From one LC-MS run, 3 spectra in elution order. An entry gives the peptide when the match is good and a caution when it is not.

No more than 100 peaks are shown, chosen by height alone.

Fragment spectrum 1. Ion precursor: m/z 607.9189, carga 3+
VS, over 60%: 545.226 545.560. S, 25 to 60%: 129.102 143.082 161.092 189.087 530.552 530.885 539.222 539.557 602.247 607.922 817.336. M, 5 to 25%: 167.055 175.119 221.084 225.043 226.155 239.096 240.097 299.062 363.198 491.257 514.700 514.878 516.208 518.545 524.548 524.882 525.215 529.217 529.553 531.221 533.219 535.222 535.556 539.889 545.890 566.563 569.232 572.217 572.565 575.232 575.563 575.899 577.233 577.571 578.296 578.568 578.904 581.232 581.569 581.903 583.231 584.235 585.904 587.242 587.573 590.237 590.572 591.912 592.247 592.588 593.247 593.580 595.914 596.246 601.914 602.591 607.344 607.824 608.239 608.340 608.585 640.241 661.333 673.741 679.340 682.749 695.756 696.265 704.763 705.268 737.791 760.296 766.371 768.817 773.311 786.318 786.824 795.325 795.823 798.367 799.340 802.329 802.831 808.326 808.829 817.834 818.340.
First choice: STPKEDDSSASTSQSTR with a calcium ion in place of two protons (+37.947 Da); the site is not settled
Probability: 90%
Ions assigned: y1 at 175.119; y3 at 363.198; y4 at 491.257; y5 at 578.296; y6 at 679.340; y7 at 766.371; y12++ at 640.241; y13++ at 704.763; y14++ at 768.817; y15++ at 817.336; y15+++ at 545.226; b2 at 189.087; b11++ at 572.217; y6-H2O at 661.333; y13-H2O++ at 695.756; y14-NH3++ at 760.296; y15-H2O++ at 808.326; a2 at 161.092; precursor-H2O+++ at 601.914; precursor-NH3+++ at 602.247; precursor+++ at 607.922; y15+++ isotope at 545.560; y15+++ 2nd isotope at 545.890; y13++ isotope at 705.268; y15-H2O++ isotope at 808.829; y15++ isotope at 817.834; y15++ 2nd isotope at 818.340

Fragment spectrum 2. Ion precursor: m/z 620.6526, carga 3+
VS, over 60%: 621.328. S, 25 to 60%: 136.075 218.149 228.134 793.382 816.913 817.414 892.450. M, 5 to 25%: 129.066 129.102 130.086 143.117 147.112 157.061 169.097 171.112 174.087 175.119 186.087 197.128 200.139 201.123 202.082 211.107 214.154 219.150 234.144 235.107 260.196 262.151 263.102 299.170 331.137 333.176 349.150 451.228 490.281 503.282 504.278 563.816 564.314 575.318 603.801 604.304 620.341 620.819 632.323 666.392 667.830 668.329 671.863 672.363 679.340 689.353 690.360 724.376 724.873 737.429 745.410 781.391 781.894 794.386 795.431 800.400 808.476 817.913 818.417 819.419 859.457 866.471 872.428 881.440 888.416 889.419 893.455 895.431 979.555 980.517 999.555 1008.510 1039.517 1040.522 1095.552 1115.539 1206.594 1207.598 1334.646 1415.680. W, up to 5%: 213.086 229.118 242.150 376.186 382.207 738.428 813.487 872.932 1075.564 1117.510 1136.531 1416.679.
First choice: VQANLGAPDINIEGLDAK, carrying a sodium ion in place of a proton (+21.982 Da) at an undetermined site
Probability: 90%
Ions assigned: y1 at 147.112; y2 at 218.149; y3 at 333.176; y5 at 503.282; y6 at 632.323; y7 at 745.410; y8 at 859.457; y11 at 1206.594; y11++ at 603.801; y13 at 1334.646; y13++ at 667.830; y14++ at 724.376; y15++ at 781.391; y16++ at 816.913; b2 at 228.134; b3 at 299.170; b9 at 888.416; b11 at 1115.539; y1-H2O at 129.102; y1-NH3 at 130.086; y2-NH3 at 201.123; y17-NH3++ at 872.428; b2-NH3 at 211.107; a2 at 200.139; internal LGA at 242.150; y11++ isotope at 604.304; y13++ isotope at 668.329; y14++ isotope at 724.873; y15++ isotope at 781.894; y16++ isotope at 817.414; y16++ 2nd isotope at 817.913; y16++ 3rd isotope at 818.417; y17-NH3++ isotope at 872.932; b9 isotope at 889.419; y11 isotope at 1207.598

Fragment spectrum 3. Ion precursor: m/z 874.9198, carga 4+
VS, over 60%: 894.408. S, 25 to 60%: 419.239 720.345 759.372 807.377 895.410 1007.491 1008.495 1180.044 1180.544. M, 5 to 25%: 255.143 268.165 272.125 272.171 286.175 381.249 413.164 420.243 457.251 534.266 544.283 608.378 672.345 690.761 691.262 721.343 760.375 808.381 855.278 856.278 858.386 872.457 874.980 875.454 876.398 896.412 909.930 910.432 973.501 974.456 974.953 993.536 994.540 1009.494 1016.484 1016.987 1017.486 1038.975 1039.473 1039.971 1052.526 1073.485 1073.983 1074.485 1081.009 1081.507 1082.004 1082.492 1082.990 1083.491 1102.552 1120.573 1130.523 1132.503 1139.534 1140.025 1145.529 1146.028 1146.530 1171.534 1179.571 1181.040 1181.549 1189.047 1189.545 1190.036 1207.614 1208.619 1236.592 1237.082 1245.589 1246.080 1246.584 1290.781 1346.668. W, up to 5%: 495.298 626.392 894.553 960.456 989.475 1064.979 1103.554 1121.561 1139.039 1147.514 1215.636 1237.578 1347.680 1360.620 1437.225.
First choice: VNPN[+0.9840]GHTYTFIDKVDLTDEESLLSSWDFPR
Probability: 75%
Runners-up: VN[+0.9840]PNGHTYTFIDKVDLTDEESLLSSWDFPR (confidence 20%)
Localization is not certain.
Ions assigned, taking the likeliest candidate: y2 at 272.171; y3 at 419.239; y4 at 534.266; y5 at 720.345; y6 at 807.377; y7 at 894.408; y8 at 1007.491; y9 at 1120.573; y10 at 1207.614; b10 at 1132.503; b11 at 1245.589; b12 at 1360.620; b18++ at 1016.484; b19++ at 1081.009; b20++ at 1145.529; b21++ at 1189.047; y2-NH3 at 255.143; y8-H2O at 989.475; b21-H2O++ at 1180.044; y3 isotope at 420.243; y5 isotope at 721.343; y6 isotope at 808.381; y7 isotope at 895.410; y7 2nd isotope at 896.412; y8 isotope at 1008.495; y8 2nd isotope at 1009.494; b18++ isotope at 1016.987; b18++ 2nd isotope at 1017.486; b19++ isotope at 1081.507; b19++ 2nd isotope at 1082.004; b20++ isotope at 1146.028; b20++ 2nd isotope at 1146.530; b21-H2O++ isotope at 1180.544; b21-H2O++ 2nd isotope at 1181.040; b21-H2O++ 3rd isotope at 1181.549; b21++ isotope at 1189.545; b21++ 2nd isotope at 1190.036; y10 isotope at 1208.619; b11 isotope at 1246.584

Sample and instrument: The study covers Homo sapiens and Mus musculus. enzyme=trypsin. Instrument = Q Exactive.